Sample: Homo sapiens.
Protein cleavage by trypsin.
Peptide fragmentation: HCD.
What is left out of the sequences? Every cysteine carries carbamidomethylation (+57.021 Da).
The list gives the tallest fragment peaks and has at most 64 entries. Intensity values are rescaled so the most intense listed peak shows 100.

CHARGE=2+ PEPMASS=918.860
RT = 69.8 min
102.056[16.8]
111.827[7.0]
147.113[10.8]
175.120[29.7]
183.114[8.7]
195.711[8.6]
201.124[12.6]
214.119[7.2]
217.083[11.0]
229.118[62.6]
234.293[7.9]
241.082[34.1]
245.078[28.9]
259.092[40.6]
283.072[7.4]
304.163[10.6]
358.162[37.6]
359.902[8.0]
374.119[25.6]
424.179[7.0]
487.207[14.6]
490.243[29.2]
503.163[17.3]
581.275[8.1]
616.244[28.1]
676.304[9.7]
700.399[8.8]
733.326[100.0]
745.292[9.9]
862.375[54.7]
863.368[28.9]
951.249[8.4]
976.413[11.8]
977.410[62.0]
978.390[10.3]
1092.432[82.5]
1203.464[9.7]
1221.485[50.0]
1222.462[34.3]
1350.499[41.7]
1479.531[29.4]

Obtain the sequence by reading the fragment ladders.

Precursor m/z = 918.860, charge = 2+, neutral mass = 1835.705 Da.

The y ladder begins at 19.018 (water plus a proton) and is read from the C-terminus:
y1 175.120: +156.102 = R
y2 304.163: +129.043 = E
y3 490.243: +186.080 = W
y ion 676.304: +186.061 = possibly W, or A + D, or E + G
y ion 733.326: +57.022 = G
y ion 862.375: +129.049 = E
y ion 977.410: +115.035 = a mass that would fit D
y ion 1092.432: +115.022 = D
y ion 1221.485: +129.053 = E
From the last y ion up to MH+: 615.23 = a gap that this step does not resolve

b-ion ladder, read starting at the N-terminus, from a single proton (1.007):
b2 229.118: +228.111 = possibly D + L/I, or E + V, or M + P
b3 358.162: +129.044 = E
b4 487.207: +129.045 = E
b5 616.244: +129.037 = E
b6 745.292: +129.048 = E

Together the steps give (228.111 Da)EEEED(115.035 Da)EG(186.061 Da)WER, with each open stretch written as its mass.

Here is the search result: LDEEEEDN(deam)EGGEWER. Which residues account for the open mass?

The gap of 228.111 is LD, calculated 228.111.
The gap of 115.035 is N(deam), calculated 115.027.
The gap of 186.061 is GE, calculated 186.064.
Calculated mass 1835.697 Da; observed 1835.705 Da.

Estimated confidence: 0.99
Annotated peaks:
ion	m/z
y1+	175.120
y2+	304.163
y3+	490.243
y5+	676.304
y6+	733.326
y7+	862.375
y8+	977.410
y9+	1092.432
y10+	1221.485
y11+	1350.499
y12+	1479.531
b2+	229.118
b3+	358.162
b4+	487.207
b5+	616.244
b6+	745.292
y10-H2O+	1203.464
a2+	201.124
internal DE-CO	217.083
internal EE-H2O	241.082
internal DE	245.078
internal EE	259.092
internal DEE	374.119
internal DEEE	503.163
imm(E)	102.056